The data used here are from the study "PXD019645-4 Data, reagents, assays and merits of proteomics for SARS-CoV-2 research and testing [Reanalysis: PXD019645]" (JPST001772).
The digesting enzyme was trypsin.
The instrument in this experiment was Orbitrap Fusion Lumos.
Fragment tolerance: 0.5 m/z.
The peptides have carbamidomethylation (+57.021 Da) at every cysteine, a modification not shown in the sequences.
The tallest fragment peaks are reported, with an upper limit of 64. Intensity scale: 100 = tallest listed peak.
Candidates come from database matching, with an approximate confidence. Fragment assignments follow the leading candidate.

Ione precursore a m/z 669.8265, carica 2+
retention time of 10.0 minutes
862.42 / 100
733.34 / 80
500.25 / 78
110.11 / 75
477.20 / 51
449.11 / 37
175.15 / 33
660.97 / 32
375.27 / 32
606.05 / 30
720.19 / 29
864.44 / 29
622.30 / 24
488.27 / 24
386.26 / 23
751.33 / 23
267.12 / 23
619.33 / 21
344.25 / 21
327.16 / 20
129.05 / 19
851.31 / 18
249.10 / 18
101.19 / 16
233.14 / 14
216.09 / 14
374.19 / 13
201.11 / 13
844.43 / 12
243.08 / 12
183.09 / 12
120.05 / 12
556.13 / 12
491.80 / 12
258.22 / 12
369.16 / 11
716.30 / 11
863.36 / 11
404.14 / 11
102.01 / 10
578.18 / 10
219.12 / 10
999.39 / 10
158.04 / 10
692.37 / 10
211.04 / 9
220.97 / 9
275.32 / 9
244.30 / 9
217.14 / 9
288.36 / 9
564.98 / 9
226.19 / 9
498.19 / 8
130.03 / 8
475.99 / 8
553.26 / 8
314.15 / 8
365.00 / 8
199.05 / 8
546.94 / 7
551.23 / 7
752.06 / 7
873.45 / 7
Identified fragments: 175.15 y1 +R; 375.27 y3 +SL; 488.27 y4 +L; 619.33 y5 +M; 733.34 y6 +N; 862.42 y7 +E; 999.39 y8 +H; 500.25 y8^2; 564.98 y9^2 +E; 211.04 b2 +(pyro)-QV; 477.20 b4 +EH; 720.19 b6 +EN; 851.31 b7 +M; 158.04 y1-NH3; 844.43 y7-H2O; 183.09 a2; 449.11 a4; 660.97 p-H2O^2; 110.11 imm. H; 863.36 y7 isotope
Possible peptides:
1. (pyro)-QVEHENMLSLR (prob. 0.99)
Chemical formula: C56H91N17O19S
Precursor error: -1.0 ppm
Intensity explained: 55%
Bond coverage: 8 of 10
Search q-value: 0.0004
Neutral mass: 1337.638 Da